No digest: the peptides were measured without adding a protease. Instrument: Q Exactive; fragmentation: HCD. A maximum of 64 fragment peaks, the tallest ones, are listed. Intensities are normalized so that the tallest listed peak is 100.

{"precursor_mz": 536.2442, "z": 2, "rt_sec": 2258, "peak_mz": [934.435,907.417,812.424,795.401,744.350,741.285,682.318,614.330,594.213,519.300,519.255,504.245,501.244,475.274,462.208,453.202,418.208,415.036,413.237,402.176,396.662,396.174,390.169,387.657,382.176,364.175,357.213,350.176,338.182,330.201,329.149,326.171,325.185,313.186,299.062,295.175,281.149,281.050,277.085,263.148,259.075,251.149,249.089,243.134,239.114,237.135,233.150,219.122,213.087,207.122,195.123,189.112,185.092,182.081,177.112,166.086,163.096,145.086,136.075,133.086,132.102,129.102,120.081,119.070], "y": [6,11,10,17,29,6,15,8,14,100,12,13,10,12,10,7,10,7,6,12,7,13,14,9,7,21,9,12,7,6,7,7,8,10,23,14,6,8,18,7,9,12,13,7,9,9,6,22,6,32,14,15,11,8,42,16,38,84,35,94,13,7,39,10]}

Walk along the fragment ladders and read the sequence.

The uncharged mass of the precursor at m/z 536.2442 (2+) is 1070.474 Da.

Reading from the C-terminal end, the y series starts at water plus a proton (19.018):
y1 182.081: +163.063 = Y
y2 281.149: +99.068 = V
y3 418.208: +137.059 = H
y4 519.255: +101.047 = T
y5 682.318: +163.063 = Y
y6 795.401: +113.083 = L/I
Between the last y ion and the whole peptide (MH+): 276.08 = a gap consistent with E + M(+15.99)

b ladder, starting at 1.007 for a proton, read from the N-terminus:
b2 277.085: +276.078 = a gap consistent with E + M(+15.99)
b3 390.169: +113.084 = L/I

So far the sequence reads <276.078>LYTHVY, with masses in place of the unread parts. Any L could be I.

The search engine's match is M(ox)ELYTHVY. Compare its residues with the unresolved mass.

276.078: M(ox)E, 276.078 by calculation
The peptide's calculated mass is 1070.474 Da.

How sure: near certain, 99%
Explained peaks:
136.075	imm(Y)
277.085	b2
795.401	y6
682.318	y5
390.169	b3
396.174	b6^2
249.089	a2
504.245	precursor-64^2
519.255	y4
501.244	y4-18
418.208	y3
259.075	b2-18
182.081	y1
326.171	b3-64
281.149	y2
213.087	b2-64